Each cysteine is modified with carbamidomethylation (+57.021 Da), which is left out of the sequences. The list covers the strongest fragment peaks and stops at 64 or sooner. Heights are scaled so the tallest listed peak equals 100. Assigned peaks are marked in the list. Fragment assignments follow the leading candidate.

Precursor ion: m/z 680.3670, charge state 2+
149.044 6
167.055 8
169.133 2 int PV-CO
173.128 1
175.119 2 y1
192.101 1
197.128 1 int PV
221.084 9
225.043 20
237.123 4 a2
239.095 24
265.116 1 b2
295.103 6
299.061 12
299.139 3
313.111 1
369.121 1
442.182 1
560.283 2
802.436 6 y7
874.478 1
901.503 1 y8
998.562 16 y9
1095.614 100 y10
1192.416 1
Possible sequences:
1. YTPPVNATIVER | good
PTMs: none
Formula: C61H98N16O19
Monoisotopic mass: 1358.7194 Da
Bonds covered: 5 of 11
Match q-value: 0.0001

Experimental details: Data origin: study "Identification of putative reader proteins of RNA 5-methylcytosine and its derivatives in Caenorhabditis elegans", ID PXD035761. The biological material was derived from Caenorhabditis elegans. Sample details: material: whole worm lysate, RNA bait pulldown; time: gravid adult; medium: NGM plates with E. coli HB101. Digestion enzyme: trypsin. The instrument used was Q Exactive. These are deconvoluted peaks, so an ion of higher charge, the precursor included, can appear at its 1+ m/z.